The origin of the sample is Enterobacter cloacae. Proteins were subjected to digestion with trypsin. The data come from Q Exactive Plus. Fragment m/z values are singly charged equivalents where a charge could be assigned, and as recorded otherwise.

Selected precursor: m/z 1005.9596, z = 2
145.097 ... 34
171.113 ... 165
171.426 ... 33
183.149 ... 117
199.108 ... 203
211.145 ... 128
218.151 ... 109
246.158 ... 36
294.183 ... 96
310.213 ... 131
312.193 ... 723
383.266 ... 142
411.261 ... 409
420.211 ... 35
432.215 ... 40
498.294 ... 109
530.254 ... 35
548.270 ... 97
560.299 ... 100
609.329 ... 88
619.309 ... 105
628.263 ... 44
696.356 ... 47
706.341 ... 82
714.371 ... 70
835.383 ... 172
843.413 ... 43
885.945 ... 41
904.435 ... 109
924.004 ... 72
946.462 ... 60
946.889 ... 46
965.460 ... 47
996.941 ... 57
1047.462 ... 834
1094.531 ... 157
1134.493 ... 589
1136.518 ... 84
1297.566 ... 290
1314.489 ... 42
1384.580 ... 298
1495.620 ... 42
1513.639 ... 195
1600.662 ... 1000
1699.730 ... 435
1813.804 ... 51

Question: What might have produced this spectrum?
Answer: TPIVSESYSPDESAQSDAK
Match confidence: firm, 99%

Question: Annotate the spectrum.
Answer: 171.113 a2, 183.149 int PI-CO, 199.108 b2, 211.145 int PI, 218.151 y2, 294.183 b3-H2O, 310.213 int PIV, 312.193 b3, 383.266 a4, 411.261 b4, 420.211 y4, 498.294 b5, 530.254 y5-H2O, 548.270 y5, 609.329 b6-H2O, 619.309 y6, 628.263 int PDESAQ, 696.356 b7-H2O, 706.341 y7, 714.371 b7, 835.383 y8, 946.462 b9-H2O, 1047.462 y10, 1134.493 y11, 1297.566 y12, 1384.580 y13, 1495.620 y14-H2O, 1513.639 y14, 1600.662 y15, 1699.730 y16

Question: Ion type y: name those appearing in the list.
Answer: y2, y4, y5, y6, y7, y8, y10, y11, y12, y13, y14, y15 and y16.

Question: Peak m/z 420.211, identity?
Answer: The signal at m/z 420.211 is annotated y4: the last 4 residues (SDAK), charge 1+.

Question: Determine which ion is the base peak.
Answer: The peak at m/z 1600.662 belongs to y15, i.e. the last 15 residues (SESYSPDESAQSDAK), charge 1+.

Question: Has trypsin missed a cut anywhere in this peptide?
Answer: No missed cleavages.